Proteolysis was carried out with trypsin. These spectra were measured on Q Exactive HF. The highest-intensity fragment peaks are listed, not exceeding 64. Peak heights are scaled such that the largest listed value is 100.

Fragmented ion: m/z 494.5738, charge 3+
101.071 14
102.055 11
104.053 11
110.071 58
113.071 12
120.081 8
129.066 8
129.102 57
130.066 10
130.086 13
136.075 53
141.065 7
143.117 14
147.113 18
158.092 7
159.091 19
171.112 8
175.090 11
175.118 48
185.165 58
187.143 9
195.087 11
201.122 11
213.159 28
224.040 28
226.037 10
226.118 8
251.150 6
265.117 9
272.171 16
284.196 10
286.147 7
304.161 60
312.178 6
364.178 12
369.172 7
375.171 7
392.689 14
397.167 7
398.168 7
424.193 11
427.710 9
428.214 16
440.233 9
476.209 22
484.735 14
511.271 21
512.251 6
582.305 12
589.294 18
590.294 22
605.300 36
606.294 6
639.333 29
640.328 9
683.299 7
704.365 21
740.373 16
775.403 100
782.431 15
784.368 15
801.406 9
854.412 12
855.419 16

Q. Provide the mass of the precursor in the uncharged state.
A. M = (m/z − 1.00728) × 3 = 1480.700 Da.

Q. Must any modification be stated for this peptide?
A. Nope.

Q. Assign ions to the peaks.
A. a1 at 101.071, imm H at 110.071, a2 at 158.092, imm W at 159.091, y1 at 175.118, y2 at 312.178, b5-H2O at 424.193, y8++ at 427.710, y3 at 440.233, y4 at 511.271, y9-NH3++ at 512.251, y5 at 582.305, y6 at 639.333, y7 at 740.373, y8 at 854.412

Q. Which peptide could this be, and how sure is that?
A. QGAANWNTGAAQHR
Chance of being right: 90%
Could also be: none

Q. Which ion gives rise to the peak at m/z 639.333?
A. The peak at m/z 639.333 is y6: the last 6 residues (GAAQHR), charge 1+.

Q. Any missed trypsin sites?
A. Zero.

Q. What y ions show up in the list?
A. y1, y2, y3, y4, y5, y6, y7 and y8.